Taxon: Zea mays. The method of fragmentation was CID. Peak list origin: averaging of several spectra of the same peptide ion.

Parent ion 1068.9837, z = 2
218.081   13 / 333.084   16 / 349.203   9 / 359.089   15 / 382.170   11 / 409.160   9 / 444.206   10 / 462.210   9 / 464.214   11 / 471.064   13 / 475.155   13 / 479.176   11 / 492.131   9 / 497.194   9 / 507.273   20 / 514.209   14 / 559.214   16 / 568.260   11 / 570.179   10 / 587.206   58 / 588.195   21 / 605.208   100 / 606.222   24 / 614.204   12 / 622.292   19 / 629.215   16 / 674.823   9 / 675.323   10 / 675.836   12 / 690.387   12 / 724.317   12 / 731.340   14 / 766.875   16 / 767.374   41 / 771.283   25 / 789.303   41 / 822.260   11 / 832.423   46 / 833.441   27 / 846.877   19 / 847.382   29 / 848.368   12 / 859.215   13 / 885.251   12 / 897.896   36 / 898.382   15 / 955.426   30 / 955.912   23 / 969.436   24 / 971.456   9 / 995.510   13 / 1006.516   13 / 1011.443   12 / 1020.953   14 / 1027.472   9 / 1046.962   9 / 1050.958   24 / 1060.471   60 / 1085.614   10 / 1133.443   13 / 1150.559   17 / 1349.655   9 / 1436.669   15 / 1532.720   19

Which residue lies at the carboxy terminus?
K (lysine).

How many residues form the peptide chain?
Residue count: 21.

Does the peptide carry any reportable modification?
Yes, record carbamidomethylation on C5.

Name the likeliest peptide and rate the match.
{"DLDTC[+57.0215]PSPTGSSSPIDSATTK": "very strong, 99%"}

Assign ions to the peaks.
605.21 (b5) | 1060.47 (precursor-NH3^2) | 587.21 (b5-H2O) | 832.42 (y8) | 789.30 (b7) | 847.38 (y17^2 13C) | 771.28 (b7-H2O) | 606.22 (b5 13C) | 507.27 (y5) | 846.88 (y17^2) | 1532.72 (y16) | 622.29 (y6) | 1150.56 (y12) | 766.88 (y16^2) | 1006.52 (y10) | 675.84 (y14^2 13C2) | 1011.44 (y20^2) | 675.32 (y14^2 13C) | 674.82 (y14^2) | 349.20 (y3)